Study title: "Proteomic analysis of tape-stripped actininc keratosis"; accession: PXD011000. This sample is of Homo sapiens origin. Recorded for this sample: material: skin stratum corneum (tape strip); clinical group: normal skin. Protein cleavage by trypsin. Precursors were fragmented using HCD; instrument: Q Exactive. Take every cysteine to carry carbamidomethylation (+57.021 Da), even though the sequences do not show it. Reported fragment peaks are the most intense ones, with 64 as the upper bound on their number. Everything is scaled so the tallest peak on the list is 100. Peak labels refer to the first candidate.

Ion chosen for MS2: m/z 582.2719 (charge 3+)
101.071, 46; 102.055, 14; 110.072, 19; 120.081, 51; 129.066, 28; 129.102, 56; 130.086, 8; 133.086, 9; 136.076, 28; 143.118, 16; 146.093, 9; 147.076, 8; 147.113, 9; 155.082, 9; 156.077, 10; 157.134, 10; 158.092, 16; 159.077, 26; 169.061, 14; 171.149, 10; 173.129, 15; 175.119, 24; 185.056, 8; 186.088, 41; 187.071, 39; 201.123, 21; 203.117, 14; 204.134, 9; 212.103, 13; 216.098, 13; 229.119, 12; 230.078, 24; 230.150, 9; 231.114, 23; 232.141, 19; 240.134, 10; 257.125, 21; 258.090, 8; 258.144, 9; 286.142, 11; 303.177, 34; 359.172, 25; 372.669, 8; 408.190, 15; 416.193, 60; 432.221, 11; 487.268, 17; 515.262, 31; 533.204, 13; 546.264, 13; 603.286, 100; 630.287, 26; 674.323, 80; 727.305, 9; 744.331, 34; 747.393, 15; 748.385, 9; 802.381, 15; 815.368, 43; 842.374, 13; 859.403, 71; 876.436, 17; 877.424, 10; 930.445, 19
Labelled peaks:
175.119 y1 +R
232.141 y2 +G
303.177 y3 +A
432.221 y4 +E
546.264 y5 +N
603.286 y6 +G
674.323 y7 +A
802.381 y8 +Q
859.403 y9 +G
930.445 y10 +A
231.114 b2 +(+26)-FG
359.172 b3 +Q
416.193 b4 +G
515.262 b5 +V
630.287 b6 +D
744.331 b7 +N
815.368 b8 +A
158.092 y1-17
842.374 y9-17
727.305 b7-17
203.117 a2
487.268 a5
129.066 internal AG
186.088 internal GQ
230.078 internal DN
257.125 internal NAA
101.071 imm(Q)
102.055 imm(E)
120.081 imm(F)
Proposed sequence: (+26)-FGQGVDNAAGQAGNEAGR
Assignment confidence: 0.85
Also possible: other (prob. 0.15)
Mods: an acetaldehyde adduct on the N-terminus | Precursor error: +0.8 ppm | Cleavages seen: 16 of 17 | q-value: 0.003 | Protein match: Suprabasin (SBSN, Q6UWP8) | Neutral mass: 1743.794 Da | Stretches of unproven order: F1-G2